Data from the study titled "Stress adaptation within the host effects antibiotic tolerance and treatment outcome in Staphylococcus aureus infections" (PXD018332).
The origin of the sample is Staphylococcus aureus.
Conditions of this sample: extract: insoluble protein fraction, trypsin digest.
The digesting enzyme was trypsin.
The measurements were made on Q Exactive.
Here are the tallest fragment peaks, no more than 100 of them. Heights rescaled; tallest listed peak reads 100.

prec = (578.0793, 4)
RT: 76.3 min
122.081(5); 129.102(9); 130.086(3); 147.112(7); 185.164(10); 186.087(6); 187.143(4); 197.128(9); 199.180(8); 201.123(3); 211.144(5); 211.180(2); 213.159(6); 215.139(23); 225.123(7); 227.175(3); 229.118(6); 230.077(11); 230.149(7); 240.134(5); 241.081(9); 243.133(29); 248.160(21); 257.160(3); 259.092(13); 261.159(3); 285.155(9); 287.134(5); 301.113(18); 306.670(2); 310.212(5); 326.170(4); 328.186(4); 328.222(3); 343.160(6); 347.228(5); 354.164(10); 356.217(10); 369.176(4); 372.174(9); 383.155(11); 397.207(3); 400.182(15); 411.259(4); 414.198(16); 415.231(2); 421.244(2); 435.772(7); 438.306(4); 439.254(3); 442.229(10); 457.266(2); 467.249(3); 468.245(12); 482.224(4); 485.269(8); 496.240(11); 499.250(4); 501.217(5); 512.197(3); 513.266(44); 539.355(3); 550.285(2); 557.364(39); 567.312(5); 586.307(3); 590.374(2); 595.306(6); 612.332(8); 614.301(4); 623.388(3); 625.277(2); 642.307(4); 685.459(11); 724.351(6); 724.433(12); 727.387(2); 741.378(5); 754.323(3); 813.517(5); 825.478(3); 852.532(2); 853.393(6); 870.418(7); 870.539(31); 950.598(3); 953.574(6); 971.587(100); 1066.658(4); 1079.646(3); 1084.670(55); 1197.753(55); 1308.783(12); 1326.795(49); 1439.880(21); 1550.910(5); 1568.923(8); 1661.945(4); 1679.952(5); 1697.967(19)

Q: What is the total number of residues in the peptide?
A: A total of 21 residues.

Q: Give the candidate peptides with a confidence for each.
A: VLDNAVEELELITGQKPLVTK
Probability correct: 0.99
Runners-up: n/a

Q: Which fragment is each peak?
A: y_1-H2O = 129.102, y_1-NH3 = 130.086, y_1 = 147.112, a_2 = 185.164, internal NA = 186.087, internal IT-CO = 187.143, internal IT-H2O = 197.128, internal LI-CO = 199.180, internal VT = 201.123, internal PL = 211.144, b_2 = 213.159, internal IT = 215.139, internal EL-H2O = 225.123, internal LI = 227.175, internal LD = 229.118, internal DN = 230.077, y_2-H2O = 230.149, internal EE-H2O = 241.081, internal EL = 243.133, y_2 = 248.160, internal QK = 257.160, internal EE = 259.092, internal NAV = 285.155, internal TGQ = 287.134, internal DNA = 301.113, internal PLV = 310.212, b_3 = 328.186, internal LIT = 328.222, internal LDN = 343.160, y_3 = 347.228, internal EEL-H2O = 354.164, internal LEL = 356.217, internal EEL = 372.174, internal DNAV = 400.182, internal PLVT = 411.259, internal LDNA = 414.198, internal TGQK = 415.231, y_8 2+ = 435.772, internal KPLV = 438.306, b_4 = 442.229, internal ELIT = 457.266, a_5 = 485.269, b_5-NH3 = 496.240, internal EELE = 501.217, b_5 = 513.266, y_5-H2O = 539.355, y_5 = 557.364, y_11-H2O 2+ = 590.374, b_6-NH3 = 595.306, b_6 = 612.332, y_6 = 685.459, b_7-NH3 = 724.351, b_7 = 741.378, y_7 = 813.517, y_8-H2O = 852.532, b_8-NH3 = 853.393, b_8 = 870.418, y_8 = 870.539, y_9-H2O = 953.574, y_9 = 971.587, y_10-H2O = 1066.658, y_10 = 1084.670, y_11 = 1197.753, y_12-H2O = 1308.783, y_12 = 1326.795, y_13 = 1439.880, y_14-H2O = 1550.910, y_14 = 1568.923, y_15-H2O = 1679.952, y_15 = 1697.967

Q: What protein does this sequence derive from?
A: Large ribosomal subunit protein uL5 (rplE, Q99S33), residues 49 to 69.

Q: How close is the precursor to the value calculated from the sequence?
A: The computed m/z is 578.0795; the error is therefore -0.4 ppm.